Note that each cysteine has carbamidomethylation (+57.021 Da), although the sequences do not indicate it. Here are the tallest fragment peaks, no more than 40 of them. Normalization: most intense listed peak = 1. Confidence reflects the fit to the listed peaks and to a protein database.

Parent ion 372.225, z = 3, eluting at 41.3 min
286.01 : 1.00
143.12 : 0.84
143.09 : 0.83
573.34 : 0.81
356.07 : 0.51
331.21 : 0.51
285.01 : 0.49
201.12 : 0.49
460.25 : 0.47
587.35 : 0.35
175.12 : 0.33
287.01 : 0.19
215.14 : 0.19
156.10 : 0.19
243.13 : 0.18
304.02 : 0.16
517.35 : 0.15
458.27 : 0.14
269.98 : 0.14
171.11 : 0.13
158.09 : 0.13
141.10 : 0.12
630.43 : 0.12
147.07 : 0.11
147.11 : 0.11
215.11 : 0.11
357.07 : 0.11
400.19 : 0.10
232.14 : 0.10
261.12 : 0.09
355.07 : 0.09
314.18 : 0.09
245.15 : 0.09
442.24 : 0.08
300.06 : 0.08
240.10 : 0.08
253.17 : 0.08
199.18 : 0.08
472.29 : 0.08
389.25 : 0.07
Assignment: DIQQLTLRK (0.90)
Mods: none
Calculated monoisotopic mass: 1113.6506 Da
Intensity explained: 9%
Backbone bonds with an ion: 3 of 8
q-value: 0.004
Taxon: Equus caballus
Matched peaks: 201.12 = a_2 | 517.35 = y_4 | 630.43 = y_5 | 147.11 = y_1

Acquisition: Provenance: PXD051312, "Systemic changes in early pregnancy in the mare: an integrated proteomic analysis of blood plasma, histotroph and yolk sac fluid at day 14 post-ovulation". The analysed material came from Equus caballus. The protease used was trypsin. How were the ions fragmented? By HCD.